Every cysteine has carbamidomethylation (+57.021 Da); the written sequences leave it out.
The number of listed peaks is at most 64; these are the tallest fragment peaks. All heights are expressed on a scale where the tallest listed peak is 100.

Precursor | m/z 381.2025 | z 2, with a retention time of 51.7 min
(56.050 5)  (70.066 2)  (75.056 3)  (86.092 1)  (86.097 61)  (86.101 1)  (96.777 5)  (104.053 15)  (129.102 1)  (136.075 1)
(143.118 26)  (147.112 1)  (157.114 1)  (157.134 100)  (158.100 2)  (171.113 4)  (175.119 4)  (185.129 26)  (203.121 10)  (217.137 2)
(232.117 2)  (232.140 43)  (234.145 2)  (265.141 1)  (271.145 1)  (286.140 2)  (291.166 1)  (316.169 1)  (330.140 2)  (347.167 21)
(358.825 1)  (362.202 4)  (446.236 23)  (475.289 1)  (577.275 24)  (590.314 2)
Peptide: ALMAEAR
Conf.: 0.60
Competing matches: other 0.40
Neutral mass: 760.390 Da
Fragment assignments: y1 = 175.12; y4 = 446.24; y5 = 577.28; b2 = 185.13; b3 = 316.17; a2 = 157.13; imm L/I = 86.10; imm M = 104.05
Apparently also in the isolation window: GIDIAGSK [z=2] - y1 = 147.11; b2 = 171.11; y2 = 234.15; b3 = 286.14; y3 = 291.17; y4 = 362.20; y5 = 475.29; y6 = 590.31

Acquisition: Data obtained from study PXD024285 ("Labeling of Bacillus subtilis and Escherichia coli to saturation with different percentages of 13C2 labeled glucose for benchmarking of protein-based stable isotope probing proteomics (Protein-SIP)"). The study covers Escherichia coli and Bacillus subtilis subsp. subtilis 6051-HGW. The sample: strain: K12; material: cells; medium: M9 minimal medium with glucose; treatment: glucose-2-13C labeling; dose: 0% 13C2 glucose (natural abundance). The proteins were cleaved with trypsin. How were the spectra acquired? On Q Exactive Plus, using HCD.